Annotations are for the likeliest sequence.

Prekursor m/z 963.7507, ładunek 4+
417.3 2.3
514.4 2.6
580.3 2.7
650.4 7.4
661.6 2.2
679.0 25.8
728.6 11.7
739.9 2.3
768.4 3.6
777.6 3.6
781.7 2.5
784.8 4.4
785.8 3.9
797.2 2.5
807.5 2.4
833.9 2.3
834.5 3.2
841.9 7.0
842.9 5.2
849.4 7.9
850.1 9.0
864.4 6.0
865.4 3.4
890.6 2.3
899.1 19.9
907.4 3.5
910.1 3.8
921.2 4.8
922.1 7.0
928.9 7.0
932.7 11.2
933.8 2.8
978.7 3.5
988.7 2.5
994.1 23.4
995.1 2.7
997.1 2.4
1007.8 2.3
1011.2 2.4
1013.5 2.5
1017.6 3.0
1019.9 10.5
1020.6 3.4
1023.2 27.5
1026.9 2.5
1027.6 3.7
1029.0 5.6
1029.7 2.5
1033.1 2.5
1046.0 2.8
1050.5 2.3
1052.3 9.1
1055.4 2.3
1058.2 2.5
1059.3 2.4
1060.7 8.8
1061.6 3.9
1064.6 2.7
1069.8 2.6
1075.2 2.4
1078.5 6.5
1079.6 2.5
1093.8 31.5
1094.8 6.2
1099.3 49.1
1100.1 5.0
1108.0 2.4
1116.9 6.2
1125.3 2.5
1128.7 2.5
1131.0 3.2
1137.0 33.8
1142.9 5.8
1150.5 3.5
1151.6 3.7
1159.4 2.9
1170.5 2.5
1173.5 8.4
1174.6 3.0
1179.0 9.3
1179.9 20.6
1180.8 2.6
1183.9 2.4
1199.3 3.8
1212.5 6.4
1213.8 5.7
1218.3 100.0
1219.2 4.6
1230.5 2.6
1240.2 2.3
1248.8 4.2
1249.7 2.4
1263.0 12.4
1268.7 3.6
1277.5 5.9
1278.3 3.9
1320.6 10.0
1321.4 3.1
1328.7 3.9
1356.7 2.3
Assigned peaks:
417.3,y3
580.3,y4
679.0,y12^2
728.6,y13^2
807.5,y6
864.4,y7
865.4,y7+i
899.1,y16^2 or b17-NH3^2
932.7,y25^3
994.1,y27^3
1019.9,y18^2 or b19-H2O^2
1023.2,y28^3
1027.6,y8
1060.7,y29^3
1093.8,y19^2
1099.3,y30^3
1128.7,y9
1137.0,y31^3
1179.0,y21^2
1179.9,y32^3
1218.3,y33^3
1263.0,y23^2
1320.6,y24^2
1328.7,b12
1356.7,y12
Top candidate: SLDEIDLSALRDPAGIFELVELVGNGTYGQVYK[Carbamidomethyl]GR, probability 0.70 or another sequence or form, probability 0.30

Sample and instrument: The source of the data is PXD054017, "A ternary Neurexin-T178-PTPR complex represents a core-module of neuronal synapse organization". Species in the dataset: Mus musculus and Rattus norvegicus. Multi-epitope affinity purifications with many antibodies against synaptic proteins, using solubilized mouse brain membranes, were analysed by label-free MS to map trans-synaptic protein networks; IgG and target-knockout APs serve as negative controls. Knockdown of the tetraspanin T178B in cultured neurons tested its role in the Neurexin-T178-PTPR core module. Conditions of this sample: material: brain membrane fraction; treatment: affinity purification with anti-RTN4R; method: Orbitrap Elite, CID top10. The proteins underwent trypsin digestion. Low-resolution MS/MS; allow 0.5 m/z on fragment masses.